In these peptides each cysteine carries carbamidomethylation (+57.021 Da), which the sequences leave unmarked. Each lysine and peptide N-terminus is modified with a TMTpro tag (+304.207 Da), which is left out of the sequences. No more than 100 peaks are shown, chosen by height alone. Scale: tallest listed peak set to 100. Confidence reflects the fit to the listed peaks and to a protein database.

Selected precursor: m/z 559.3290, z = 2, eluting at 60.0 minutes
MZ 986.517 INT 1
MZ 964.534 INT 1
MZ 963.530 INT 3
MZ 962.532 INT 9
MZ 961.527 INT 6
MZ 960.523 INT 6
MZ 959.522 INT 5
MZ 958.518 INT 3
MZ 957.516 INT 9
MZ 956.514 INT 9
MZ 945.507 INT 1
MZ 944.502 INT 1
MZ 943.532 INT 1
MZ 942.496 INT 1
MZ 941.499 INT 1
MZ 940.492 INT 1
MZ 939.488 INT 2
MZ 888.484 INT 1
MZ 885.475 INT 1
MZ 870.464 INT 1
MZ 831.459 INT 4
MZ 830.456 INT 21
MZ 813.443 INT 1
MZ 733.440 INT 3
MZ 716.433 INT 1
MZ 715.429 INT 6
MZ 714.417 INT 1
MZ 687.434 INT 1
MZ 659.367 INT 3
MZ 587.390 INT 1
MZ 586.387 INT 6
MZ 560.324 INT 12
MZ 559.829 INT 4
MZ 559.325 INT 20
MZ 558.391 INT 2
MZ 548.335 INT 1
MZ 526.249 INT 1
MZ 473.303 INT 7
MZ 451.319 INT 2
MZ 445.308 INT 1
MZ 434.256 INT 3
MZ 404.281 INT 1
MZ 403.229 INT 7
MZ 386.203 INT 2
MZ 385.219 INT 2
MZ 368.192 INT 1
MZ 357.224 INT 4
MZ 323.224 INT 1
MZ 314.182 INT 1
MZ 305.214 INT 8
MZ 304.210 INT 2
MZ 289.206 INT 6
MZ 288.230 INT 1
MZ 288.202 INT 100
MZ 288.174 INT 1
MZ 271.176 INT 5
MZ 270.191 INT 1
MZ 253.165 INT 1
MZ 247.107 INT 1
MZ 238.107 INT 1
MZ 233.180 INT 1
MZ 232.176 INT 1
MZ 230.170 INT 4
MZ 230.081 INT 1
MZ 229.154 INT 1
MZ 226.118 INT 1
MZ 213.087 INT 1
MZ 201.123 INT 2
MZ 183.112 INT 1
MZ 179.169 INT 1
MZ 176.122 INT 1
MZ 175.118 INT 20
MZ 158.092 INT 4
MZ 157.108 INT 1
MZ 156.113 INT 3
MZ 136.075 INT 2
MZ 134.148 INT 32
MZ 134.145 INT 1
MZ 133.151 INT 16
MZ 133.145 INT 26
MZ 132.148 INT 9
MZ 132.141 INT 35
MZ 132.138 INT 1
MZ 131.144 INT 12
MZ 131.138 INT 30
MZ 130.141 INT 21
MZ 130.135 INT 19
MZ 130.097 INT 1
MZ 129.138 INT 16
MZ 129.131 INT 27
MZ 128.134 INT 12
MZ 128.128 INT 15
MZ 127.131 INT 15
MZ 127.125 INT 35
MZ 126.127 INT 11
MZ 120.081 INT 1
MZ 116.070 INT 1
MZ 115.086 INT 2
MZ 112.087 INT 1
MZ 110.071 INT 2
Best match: PALEDLR 0.98
Mods: only the fixed ones
Elemental formula: C43[13C]7H85N11[15N]2O15
Theoretical neutral mass: 1116.6464 Da
Error: -2.6 ppm
Explained intensity: 82%
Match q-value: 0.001
From protein: Apolipoprotein A-I (APOA1, P02647)
Location: 233-239
Assigned peaks:
- y_2, 288.202
- tag reporter, 132.141
- tag reporter, 127.125
- tag reporter, 134.148
- tag reporter, 131.138
- tag reporter, 129.131
- tag reporter, 133.145
- tag reporter, 130.141
- b_5, 830.456
- parent²⁺, 559.325
- y_1, 175.118
- tag reporter, 130.135
- tag reporter, 129.138
- tag reporter, 133.151
- tag reporter, 127.131
- tag reporter, 128.128
- tag reporter, 128.134
- tag reporter, 131.144
- tag reporter, 126.127
- tag reporter, 132.148
- intact tag, 305.214
- y_3, 403.229
- b_2, 473.303
- y_2 iso1, 289.206
- b_4, 715.429
- b_3, 586.387
- y_2-NH3, 271.176
- parent²⁺ iso1, 559.829
- y_1-NH3, 158.092
- b_5 iso1, 831.459
- y_3-NH3, 386.203
- y_3-H2O, 385.219
- imm. R-NH3, 112.087
- a_2, 445.308
- y_2-H2O, 270.191
- a_4, 687.434
- y_1-H2O, 157.108
- b_6, 943.532
- tag reporter, 134.145
- b_3 iso1, 587.390
- b_4 iso1, 716.433
- y_1 iso1, 176.122
- tag reporter, 132.138

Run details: The sample comes from Homo sapiens. The digesting enzyme was trypsin. The instrument in this experiment was Orbitrap Exploris 480; ions were fragmented by HCD.